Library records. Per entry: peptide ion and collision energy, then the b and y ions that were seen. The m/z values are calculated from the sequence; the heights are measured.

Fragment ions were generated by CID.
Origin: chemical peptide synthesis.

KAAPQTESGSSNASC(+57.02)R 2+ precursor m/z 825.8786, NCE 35
BEGIN PEAKS
1380.581 100 (y13)
690.794 63 (y13^2)
925.379 44 (y9)
726.378 39 (b7)
813.410 39 (b8)
838.347 37 (y8)
1054.422 33 (y10)
1155.469 31 (y11)
761.831 24 (y15^2)
1158.539 24 (b12)
1451.618 15 (y14)
493.219 13 (y4)
422.182 11 (y3)
1283.528 9 (y12)
1476.638 9 (b15)
579.773 7 (b12^2)
1522.655 7 (y15)
419.677 6 (y8^2)
738.823 6 (b15^2)
1044.496 6 (b11)
335.150 4 (y2)
END PEAKS

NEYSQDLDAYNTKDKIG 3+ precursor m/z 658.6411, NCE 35
BEGIN PEAKS
865.915 100 (y15^2)
784.384 19 (y14^2)
740.868 8 (y13^2)
407.156 7 (b3)
676.838 7 (y12^2)
619.325 5 (y11^2)
244.093 4 (b2)
505.269 3 (y9^2)
562.783 3 (y10^2)
494.188 2 (b4)
560.340 2 (y5)
622.247 2 (b5)
775.431 2 (y7)
829.352 2 (b14^2)
893.400 2 (b15^2)
930.437 2 (y16^2)
469.751 1 (y8^2)
END PEAKS

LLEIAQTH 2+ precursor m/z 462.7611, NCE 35
BEGIN PEAKS
698.347 100 (y6)
227.175 49 (b2)
569.304 36 (y5)
456.220 30 (y4)
356.218 28 (b3)
385.183 10 (y3)
540.339 8 (b5)
257.124 6 (y2)
349.677 6 (y6^2)
228.614 5 (y4^2)
406.219 4 (y7^2)
469.302 4 (b4)
668.398 3 (b6)
811.431 3 (y7)
156.077 2 (y1)
END PEAKS

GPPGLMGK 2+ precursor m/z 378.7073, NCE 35
BEGIN PEAKS
602.333 100 (y6)
155.081 26 (b2)
301.670 9 (y6^2)
505.280 8 (y5)
350.197 4 (y7^2)
204.134 3 (y2)
252.134 3 (b3)
553.280 3 (b6)
335.175 2 (y3)
422.240 2 (b5)
END PEAKS

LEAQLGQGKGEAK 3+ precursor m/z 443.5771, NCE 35
BEGIN PEAKS
543.799 100 (y11^2)
608.320 19 (y12^2)
243.134 15 (b2)
387.709 6 (y8^2)
508.280 6 (y10^2)
556.291 5 (b11^2)
218.150 4 (y2)
314.171 2 (b3)
END PEAKS

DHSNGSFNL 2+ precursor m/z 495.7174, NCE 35
BEGIN PEAKS
859.333 100 (b8)
745.290 85 (b7)
430.170 81 (b8^2)
598.222 50 (b6)
246.145 46 (y2)
393.213 19 (y3)
373.149 12 (b7^2)
454.168 12 (b4)
438.204 8 (y8^2)
480.245 8 (y4)
511.190 8 (b5)
537.267 8 (y5)
253.093 4 (b2)
END PEAKS